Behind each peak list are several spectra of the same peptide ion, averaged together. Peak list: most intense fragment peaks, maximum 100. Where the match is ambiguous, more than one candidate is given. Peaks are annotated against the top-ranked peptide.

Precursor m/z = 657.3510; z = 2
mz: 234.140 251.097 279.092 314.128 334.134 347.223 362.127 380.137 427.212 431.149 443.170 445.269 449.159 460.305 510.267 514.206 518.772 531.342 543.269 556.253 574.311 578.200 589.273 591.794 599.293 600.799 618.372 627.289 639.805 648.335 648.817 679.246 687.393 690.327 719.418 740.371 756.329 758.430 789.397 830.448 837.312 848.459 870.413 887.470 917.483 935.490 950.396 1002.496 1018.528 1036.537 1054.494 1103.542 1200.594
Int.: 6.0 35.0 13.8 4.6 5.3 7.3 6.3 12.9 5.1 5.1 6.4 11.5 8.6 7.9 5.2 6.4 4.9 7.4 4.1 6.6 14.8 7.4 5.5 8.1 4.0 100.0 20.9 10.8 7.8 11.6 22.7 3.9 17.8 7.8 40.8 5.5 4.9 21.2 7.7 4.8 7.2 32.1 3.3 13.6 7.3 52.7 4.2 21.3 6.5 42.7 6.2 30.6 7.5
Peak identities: 445.27 [y(4)], 574.31 [y(5) +E], 687.39 [y(6) +L], 758.43 [y(7) +A], 887.47 [y(8) +E], 1002.50 [y(9) +D], 1103.54 [y(10) +T], 1200.59 [y(11) +P], 600.80 [y(11)++], 427.21 [b(4)], 556.25 [b(5) +E], 627.29 [b(6) +A], 740.37 [b(7) +L], 1054.49 [b(10) +EGQ], 543.27 [y(10)-H2O++], 591.79 [y(11)-H2O++], 599.29 [a(6)], 648.34 [precursor-H2O++], 314.13 [internal PTD], 443.17 [internal PTDE], 514.21 [internal PTDEA]
Proposed peptides: {"LPTDEALEGQIK": 0.99}
PTMs: none | Bond coverage: 9 of 11

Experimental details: Species of origin: Zea mays. Fragment ions were generated by CID.